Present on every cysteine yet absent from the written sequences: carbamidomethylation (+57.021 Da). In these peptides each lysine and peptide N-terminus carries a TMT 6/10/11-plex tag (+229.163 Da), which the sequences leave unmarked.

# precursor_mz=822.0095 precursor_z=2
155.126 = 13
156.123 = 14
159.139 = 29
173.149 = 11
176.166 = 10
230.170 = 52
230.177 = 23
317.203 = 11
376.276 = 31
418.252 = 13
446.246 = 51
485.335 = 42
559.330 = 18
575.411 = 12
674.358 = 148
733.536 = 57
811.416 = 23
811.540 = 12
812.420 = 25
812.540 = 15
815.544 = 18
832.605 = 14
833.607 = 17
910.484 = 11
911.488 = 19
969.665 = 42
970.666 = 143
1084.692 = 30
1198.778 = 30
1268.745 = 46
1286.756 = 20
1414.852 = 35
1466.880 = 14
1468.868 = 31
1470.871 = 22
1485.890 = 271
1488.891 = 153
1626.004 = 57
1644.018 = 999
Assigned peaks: 376.276 -> y1 | 733.536 -> y2 | 832.605 -> y3 | 969.665 -> y4 | 485.335 -> y4++ | 1084.692 -> y5 | 317.203 -> b1 | 446.246 -> b2 | 559.330 -> b3 | 674.358 -> b4 | 811.416 -> b5 | 910.484 -> b6 | 418.252 -> a2 | 230.170 -> tag ion
Proposed peptide: SEIDHVKK 99%
PTMs: only the fixed ones
Calculated monoisotopic mass: 1642.0022 Da
Precursor error: +1.3 ppm
Bonds covered: 7 of 7
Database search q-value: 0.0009
Observed mass: 1642.004 Da
Stretches of unproven order: none

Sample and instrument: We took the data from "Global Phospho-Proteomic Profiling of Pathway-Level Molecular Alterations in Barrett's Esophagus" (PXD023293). The sample was obtained from Homo sapiens. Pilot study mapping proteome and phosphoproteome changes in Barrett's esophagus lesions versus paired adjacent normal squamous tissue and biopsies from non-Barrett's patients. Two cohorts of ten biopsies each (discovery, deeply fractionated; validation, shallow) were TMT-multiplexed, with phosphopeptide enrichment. Sample conditions: material: esophageal biopsy; multiplexed: Barrett's esophagus, paired adjacent normal and non-Barrett's control biopsies. Enzymatic digestion was performed using trypsin. Source instrument: Q Exactive HF-X. These are deconvoluted peaks, so an ion of higher charge, the precursor included, can appear at its 1+ m/z.